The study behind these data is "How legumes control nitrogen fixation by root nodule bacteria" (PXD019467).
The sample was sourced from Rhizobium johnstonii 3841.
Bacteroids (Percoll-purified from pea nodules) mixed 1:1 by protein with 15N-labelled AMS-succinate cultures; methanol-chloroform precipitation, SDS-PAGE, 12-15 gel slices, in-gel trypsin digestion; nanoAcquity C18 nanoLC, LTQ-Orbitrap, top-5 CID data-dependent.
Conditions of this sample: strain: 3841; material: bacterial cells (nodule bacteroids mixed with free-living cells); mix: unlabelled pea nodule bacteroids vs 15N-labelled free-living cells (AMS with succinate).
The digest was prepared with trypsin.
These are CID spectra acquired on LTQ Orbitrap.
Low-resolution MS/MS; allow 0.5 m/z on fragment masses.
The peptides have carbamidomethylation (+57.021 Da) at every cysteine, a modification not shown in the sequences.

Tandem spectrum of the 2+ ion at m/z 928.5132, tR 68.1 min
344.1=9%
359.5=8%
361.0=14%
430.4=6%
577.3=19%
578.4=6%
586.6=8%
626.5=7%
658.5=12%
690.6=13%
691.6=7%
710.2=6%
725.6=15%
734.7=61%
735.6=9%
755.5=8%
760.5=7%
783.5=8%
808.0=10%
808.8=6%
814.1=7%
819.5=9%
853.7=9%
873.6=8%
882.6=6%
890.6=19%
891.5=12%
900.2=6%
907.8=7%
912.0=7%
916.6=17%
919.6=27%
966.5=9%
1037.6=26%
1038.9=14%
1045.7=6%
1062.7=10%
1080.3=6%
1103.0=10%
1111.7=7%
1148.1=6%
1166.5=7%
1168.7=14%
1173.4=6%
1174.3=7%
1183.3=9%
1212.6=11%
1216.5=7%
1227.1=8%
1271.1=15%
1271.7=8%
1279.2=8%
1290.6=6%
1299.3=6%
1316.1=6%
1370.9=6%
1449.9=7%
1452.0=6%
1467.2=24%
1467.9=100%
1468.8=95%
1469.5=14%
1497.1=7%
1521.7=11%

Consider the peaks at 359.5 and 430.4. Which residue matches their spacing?
The interval measures 70.9 and matches alanine (A), residue mass 71.0.

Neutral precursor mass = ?
First m/z − 1.00728, then × 2: 1855.012 Da.

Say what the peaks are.
y3 (359.5), y4 (430.4), y5 (577.3), y6 (690.6), y8 (890.6), y9 (1037.6), y10 (1168.7), y12 (1370.9), y13 (1467.9), y13++ (734.7), y14++ (808.0), b8 (819.5), b9 (966.5), b11 (1166.5), y8-NH3 (873.6), y11-H2O++ (626.5), y13-H2O (1449.9), y13-H2O++ (725.6), p-H2O++ (919.6), y5 isotope (578.4), y6 isotope (691.6), y8 isotope (891.5), y13 isotope (1468.8)

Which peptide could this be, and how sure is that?
ALGFPTTMFTVLFALAR
Assignment confidence: secure, 99%
Lower-ranked matches: none in contention

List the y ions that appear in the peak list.
y3, y4, y5, y6, y8, y9, y10, y12, y13 and y14.

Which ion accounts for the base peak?
That's y13 at m/z 1467.9, in other words the last 13 residues (PTTMFTVLFALAR), charge 1+.

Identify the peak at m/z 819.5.
At m/z 819.5 the ion is b8, which denotes the first 8 residues (ALGFPTTM), charge 1+.